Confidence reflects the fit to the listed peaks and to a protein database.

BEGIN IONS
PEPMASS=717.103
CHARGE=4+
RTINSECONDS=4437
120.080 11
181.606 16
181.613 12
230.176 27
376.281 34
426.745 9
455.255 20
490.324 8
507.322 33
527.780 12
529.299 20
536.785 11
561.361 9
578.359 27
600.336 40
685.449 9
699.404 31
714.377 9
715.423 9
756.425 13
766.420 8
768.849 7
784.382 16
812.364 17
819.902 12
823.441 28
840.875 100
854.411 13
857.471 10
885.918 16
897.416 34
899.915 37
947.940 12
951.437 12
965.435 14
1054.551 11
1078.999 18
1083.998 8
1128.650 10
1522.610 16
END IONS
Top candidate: [+229.1629]-NGQAVGTNTIGSSEAC[+57.0215]MLGGMAMK[+229.1629] plus a sodium ion in place of a proton (+21.982 Da), site not determined - fairly high, 90%
Precursor neutral mass: 2864.383 Da
Labelled peaks: 376.281 y1 +K[+229.1629]; 507.322 y2 +M; 578.359 y3 +A; 766.420 y5 +GM; 823.441 y6 +G; 768.849 y12++; 812.364 y13++ +S; 840.875 y14++ +G; 897.416 y15++ +I; 947.940 y16++ +T; 1083.998 y19++ +GTN; 529.299 b3 +[+229.1629]-NGQ; 600.336 b4 +A; 699.404 b5 +V; 756.425 b6 +G; 857.471 b7 +T; 1054.551 b9-H2O

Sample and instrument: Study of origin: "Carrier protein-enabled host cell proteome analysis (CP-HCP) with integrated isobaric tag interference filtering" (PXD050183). The sample was obtained from Escherichia coli. Recorded for this sample: strain: DH5-alpha; material: cell lysate digest; medium: LB broth. Digested with trypsin. Fragmentation by HCD; spectra measured on Orbitrap Fusion.